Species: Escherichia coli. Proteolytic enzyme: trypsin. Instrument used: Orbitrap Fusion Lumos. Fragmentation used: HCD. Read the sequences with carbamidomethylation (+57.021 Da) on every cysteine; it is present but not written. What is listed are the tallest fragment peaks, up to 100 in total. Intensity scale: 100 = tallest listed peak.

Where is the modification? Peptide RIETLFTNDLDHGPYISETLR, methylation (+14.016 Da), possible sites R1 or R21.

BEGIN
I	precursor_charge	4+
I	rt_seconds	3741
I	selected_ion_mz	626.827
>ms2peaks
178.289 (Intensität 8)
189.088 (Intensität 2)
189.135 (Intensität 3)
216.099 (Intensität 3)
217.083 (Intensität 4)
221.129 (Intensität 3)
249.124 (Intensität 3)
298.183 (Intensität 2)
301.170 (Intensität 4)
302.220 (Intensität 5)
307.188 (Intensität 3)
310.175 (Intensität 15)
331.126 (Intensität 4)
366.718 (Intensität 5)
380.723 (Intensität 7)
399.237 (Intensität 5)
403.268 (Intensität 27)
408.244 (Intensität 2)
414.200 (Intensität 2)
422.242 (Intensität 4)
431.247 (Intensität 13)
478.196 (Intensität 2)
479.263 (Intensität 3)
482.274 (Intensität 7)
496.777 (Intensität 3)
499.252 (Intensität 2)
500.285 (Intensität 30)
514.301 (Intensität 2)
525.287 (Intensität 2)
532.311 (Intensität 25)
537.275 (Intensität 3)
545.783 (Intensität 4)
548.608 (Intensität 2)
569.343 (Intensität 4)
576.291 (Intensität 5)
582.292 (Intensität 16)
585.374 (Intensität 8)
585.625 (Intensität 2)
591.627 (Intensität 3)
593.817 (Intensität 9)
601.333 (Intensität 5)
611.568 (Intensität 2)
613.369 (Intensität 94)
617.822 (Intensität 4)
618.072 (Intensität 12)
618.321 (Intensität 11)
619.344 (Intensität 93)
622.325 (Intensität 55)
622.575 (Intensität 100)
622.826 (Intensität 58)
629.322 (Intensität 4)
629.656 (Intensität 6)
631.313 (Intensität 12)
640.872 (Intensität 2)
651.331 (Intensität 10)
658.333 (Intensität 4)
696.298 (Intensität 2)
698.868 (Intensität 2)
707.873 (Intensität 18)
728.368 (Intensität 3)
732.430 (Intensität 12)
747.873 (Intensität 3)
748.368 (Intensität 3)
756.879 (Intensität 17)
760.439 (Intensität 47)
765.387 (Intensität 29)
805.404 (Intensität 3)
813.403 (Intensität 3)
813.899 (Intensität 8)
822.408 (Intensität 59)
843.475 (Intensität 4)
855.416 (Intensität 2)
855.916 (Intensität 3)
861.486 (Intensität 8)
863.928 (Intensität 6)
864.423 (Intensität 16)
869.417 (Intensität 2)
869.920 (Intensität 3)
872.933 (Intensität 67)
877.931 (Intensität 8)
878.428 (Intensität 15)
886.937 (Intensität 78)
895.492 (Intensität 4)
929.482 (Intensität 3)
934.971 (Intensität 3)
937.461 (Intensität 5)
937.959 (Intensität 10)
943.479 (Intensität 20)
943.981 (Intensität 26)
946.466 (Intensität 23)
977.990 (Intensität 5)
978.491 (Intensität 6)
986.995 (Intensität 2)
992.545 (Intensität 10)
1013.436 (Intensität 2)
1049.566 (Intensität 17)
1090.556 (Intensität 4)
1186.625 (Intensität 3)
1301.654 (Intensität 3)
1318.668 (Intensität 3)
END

The signal assigned to b5 at 613.369, y5 at 619.344 and b15^2+ at 886.937 is compatible with R21 and not with R1. Site assignment: R21 (RIETLFTNDLDHGPYISETLR[Methyl]).

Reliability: probable, 90%
Peak labels:
189.088,internal SE-28
189.135,y1
216.099,internal TN
217.083,internal SE
221.129,internal FT-28
249.124,internal FT
298.183,b5-18^2+
301.170,y5-18^2+
302.220,y2
307.188,b5^2+
310.175,y5^2+
331.126,internal TND
366.718,y6^2+
380.723,b6^2+
399.237,b3
403.268,y3
422.242,b7-18^2+
431.247,b7^2+
478.196,internal FTND
479.263,b8-18^2+
482.274,b4-18
496.777,y8^2+
500.285,b4
514.301,y4-18
525.287,y9^2+
532.311,y4
537.275,b14^3+
545.783,b9^2+
548.608,y14^3+
582.292,y15^3+
585.374,a5
591.627,b15^3+
593.817,y10^2+
601.333,y5-18
613.369,b5
619.344,y5
622.325,precursor-18^4+
622.575,precursor-17^4+
622.826,precursor-17^4+ isotope
629.322,b16^3+
629.656,b16^3+ isotope
631.313,y16^3+
651.331,y11^2+
658.333,b17^3+
698.868,y12-18^2+
707.873,y12^2+
728.368,b12^2+
732.430,y6
747.873,b13-18^2+
748.368,b13-17^2+
756.879,b13^2+
760.439,b6
765.387,y13^2+
805.404,b14^2+
813.403,y14-18^2+
813.899,y14-17^2+
822.408,y14^2+
843.475,b7-18
861.486,b7
863.928,y15-18^2+
864.423,y15-17^2+
872.933,y15^2+
877.931,b15-18^2+
878.428,b15-17^2+
886.937,b15^2+
895.492,y7
934.971,b16-17^2+
937.461,y16-18^2+
937.959,y16-17^2+
943.479,b16^2+
943.981,b16^2+ isotope
946.466,y16^2+
977.990,b17-18^2+
978.491,b17-17^2+
986.995,b17^2+
992.545,y8
1049.566,y9
1090.556,b9
1186.625,y10
1301.654,y11
1318.668,b11